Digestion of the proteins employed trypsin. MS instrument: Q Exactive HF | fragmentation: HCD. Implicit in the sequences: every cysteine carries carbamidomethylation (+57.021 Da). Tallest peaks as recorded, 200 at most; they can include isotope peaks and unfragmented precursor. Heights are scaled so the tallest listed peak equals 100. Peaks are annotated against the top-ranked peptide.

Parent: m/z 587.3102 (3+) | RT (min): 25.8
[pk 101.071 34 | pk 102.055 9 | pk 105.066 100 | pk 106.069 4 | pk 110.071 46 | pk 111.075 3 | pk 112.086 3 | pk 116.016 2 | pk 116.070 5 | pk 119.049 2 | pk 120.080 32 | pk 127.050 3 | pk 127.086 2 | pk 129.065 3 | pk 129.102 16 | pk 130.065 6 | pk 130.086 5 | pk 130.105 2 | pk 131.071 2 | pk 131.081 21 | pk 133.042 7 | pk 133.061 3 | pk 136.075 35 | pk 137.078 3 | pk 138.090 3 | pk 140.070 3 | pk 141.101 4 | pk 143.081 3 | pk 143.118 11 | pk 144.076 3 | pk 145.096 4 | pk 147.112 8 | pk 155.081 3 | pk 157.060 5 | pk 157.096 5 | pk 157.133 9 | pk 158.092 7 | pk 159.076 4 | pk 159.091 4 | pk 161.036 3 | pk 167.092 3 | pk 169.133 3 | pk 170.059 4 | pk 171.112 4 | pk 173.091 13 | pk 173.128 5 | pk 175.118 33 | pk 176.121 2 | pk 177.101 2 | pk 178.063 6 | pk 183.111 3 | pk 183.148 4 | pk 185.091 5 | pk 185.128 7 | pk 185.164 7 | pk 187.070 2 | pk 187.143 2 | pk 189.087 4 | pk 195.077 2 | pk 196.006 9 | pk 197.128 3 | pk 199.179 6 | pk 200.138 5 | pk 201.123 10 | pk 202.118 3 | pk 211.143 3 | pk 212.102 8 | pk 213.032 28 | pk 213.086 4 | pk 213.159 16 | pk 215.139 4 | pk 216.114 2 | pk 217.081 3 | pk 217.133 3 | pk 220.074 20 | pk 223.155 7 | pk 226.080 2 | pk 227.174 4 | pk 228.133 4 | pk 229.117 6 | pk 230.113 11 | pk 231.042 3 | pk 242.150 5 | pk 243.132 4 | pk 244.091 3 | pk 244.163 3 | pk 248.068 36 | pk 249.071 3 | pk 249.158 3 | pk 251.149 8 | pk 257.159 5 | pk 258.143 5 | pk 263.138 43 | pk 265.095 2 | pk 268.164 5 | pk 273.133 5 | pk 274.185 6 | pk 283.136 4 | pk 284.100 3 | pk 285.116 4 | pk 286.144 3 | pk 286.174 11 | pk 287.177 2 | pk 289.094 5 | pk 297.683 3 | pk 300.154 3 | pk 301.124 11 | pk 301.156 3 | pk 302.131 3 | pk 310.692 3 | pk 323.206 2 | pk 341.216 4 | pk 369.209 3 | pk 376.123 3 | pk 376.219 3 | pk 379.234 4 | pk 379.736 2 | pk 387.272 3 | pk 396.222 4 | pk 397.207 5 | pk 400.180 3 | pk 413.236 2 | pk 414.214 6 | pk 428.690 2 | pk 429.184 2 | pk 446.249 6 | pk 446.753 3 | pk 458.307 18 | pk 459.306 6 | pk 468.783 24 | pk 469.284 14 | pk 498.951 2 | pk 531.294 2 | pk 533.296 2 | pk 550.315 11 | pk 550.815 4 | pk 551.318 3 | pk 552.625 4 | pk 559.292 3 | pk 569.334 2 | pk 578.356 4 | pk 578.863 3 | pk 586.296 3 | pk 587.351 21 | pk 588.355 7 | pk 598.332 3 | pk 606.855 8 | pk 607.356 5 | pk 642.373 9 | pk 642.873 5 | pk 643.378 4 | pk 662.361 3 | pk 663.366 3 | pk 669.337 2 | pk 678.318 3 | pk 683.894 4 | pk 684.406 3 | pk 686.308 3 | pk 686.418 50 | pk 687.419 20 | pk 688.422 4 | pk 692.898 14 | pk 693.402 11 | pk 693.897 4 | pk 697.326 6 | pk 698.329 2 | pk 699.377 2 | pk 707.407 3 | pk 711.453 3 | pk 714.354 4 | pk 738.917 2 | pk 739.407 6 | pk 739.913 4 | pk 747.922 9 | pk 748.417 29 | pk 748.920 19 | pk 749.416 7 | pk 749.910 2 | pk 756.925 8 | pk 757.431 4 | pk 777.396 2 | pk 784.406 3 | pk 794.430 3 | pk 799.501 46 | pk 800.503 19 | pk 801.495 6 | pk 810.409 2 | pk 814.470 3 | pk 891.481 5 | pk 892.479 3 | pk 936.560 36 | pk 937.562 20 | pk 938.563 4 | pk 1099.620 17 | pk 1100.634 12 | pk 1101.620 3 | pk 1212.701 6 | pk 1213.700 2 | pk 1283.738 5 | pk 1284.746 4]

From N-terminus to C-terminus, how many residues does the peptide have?
15 residues long.

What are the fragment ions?
175.118 is y1 +R | 274.185 is y2 +V | 387.272 is y3 +L | 458.307 is y4 +A | 686.418 is y6 +VE | 799.501 is y7 +I | 936.560 is y8 +H | 468.783 is y8++ | 1099.620 is y9 +Y | 550.315 is y9++ | 1212.701 is y10 +L | 606.855 is y10++ | 1283.738 is y11 +A | 642.373 is y11++ | 692.898 is y12++ +T | 756.925 is y13++ +Q | 248.068 is b2 +SC | 376.123 is b3 +Q | 158.092 is y1-NH3 | 257.159 is y2-NH3 | 569.334 is y5-H2O | 683.894 is y12-H2O++ | 747.922 is y13-H2O++ | 748.417 is y13-NH3++ | 678.318 is b12-H2O++ | 784.406 is b14-H2O++ | 220.074 is a2 | 145.096 is internal TA-CO | 155.081 is internal TA-H2O | 157.133 is internal AL-CO | 173.091 is internal TA | 185.128 is internal AL | 185.164 is internal IV-CO | 201.123 is internal VE-CO | 202.118 is internal QT-CO | 212.102 is internal QT-H2O | 213.159 is internal IV | 223.155 is internal HI-CO | 229.117 is internal VE | 230.113 is internal QT | 251.149 is internal HI | 268.164 is internal TAL-H2O | 286.174 is internal TAL | 289.094 is internal CQ | 300.154 is internal VEA | 413.236 is internal IVEA | 414.214 is internal LYH | 101.071 is immonium Q | 102.055 is immonium E | 110.071 is immonium H | 112.086 is immonium R-NH3 | 133.042 is immonium C(cam) | 136.075 is immonium Y | 111.075 is immonium H isotope | 137.078 is immonium Y isotope | 176.121 is y1 isotope | 249.071 is b2 isotope | 287.177 is internal TAL isotope | 459.306 is y4 isotope | 469.284 is y8++ isotope | 550.815 is y9++ isotope | 551.318 is y9++ 2nd isotope | 607.356 is y10++ isotope | 642.873 is y11++ isotope | 643.378 is y11++ 2nd isotope | 687.419 is y6 isotope | 688.422 is y6 2nd isotope | 693.402 is y12++ isotope | 693.897 is y12++ 2nd isotope | 748.920 is y13-NH3++ isotope | 749.416 is y13-NH3++ 2nd isotope | 757.431 is y13++ isotope | 800.503 is y7 isotope | 937.562 is y8 isotope | 938.563 is y8 2nd isotope | 1213.700 is y10 isotope | 1284.746 is y11 isotope

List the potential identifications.
SCQTALYHIVEALVR (prob. 0.99)

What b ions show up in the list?
b2 and b3.

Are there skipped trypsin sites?
It has none.